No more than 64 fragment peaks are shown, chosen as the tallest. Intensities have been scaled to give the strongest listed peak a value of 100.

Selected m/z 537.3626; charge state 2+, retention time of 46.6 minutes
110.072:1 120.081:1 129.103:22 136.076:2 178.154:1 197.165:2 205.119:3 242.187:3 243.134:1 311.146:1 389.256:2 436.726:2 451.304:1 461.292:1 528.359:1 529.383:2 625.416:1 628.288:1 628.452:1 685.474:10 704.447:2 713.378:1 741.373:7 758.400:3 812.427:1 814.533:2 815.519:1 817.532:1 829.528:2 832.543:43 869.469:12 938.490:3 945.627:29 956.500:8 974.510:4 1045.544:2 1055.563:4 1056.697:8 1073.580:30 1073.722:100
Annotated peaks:
1073.722 precursor
832.543 y7
945.627 y8
129.103 y1-H2O
685.474 y6
242.187 b2
814.533 b7
529.383 y4
389.256 b3
528.359 precursor-H2O^2
120.081 F immonium
815.519 y7-NH3
628.452 y5
Peptide call: KLFGVLRLK (almost certain, 99%)
Modified residues: none | Chemical formula: C52H92N14O10 | Theoretical neutral mass: 1072.7121 Da | Intensity explained: 68% | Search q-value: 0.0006 | Taxon: Homo sapiens | Observed mass: 1072.711 Da | Order not fixed by the main ion series: L6-R7, L8-K9

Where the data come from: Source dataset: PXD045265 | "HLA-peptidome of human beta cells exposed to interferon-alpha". The material is from Homo sapiens. The sample: strain: ECN90 beta-cell line; material: pancreatic beta cells; treatment: interferon-alpha; fraction: odd HPLC fractions pool. Data were acquired on peptides that had not been treated with a protease. The instrument used was Q Exactive HF.